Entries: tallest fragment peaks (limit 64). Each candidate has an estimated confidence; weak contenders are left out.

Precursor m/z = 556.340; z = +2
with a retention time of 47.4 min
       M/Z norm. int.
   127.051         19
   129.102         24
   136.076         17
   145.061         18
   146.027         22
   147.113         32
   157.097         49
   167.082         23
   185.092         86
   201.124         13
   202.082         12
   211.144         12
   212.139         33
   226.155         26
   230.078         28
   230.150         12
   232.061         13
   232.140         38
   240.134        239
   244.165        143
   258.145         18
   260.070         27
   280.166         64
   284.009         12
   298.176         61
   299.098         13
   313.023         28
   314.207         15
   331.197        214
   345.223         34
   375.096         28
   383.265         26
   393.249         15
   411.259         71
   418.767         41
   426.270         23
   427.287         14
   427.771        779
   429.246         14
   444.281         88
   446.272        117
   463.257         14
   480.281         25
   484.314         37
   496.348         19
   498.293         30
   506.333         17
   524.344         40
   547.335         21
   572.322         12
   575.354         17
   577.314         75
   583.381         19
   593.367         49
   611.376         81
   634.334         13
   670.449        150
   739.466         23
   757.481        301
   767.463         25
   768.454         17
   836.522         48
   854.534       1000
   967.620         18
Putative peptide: GSLPSLLLSPK (99%)
Elemental formula: C51H90N12O15
Intensity explained: 82%
Bond coverage: 8 of 10
Residues whose order the peaks leave open: G1-S2
What each peak is:
y1 147.113
y2 244.165
y3 331.197
y4 444.281
y6 670.449
y7 757.481
y8 854.534
y8^2 427.771
y9 967.620
y9^2 484.314
b2 145.061
b3 258.145
y1-H2O 129.102
y2-H2O 226.155
y4-H2O 426.270
y7-H2O 739.466
y8-H2O 836.522
y8-H2O^2 418.767
b2-H2O 127.051
b3-H2O 240.134
a3 230.150
precursor-H2O^2 547.335
int. PS-CO 157.097
int. PS-H2O 167.082
int. PS 185.092
int. SL 201.124
int. LP 211.144
int. SLP-H2O 280.166
int. SLP 298.176
int. SLL 314.207
int. LPSL 411.259
int. PSLLL 524.344
int. PSLLLS 611.376

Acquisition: Sampled organism(s): Homo sapiens. Fragmentation technique: HCD.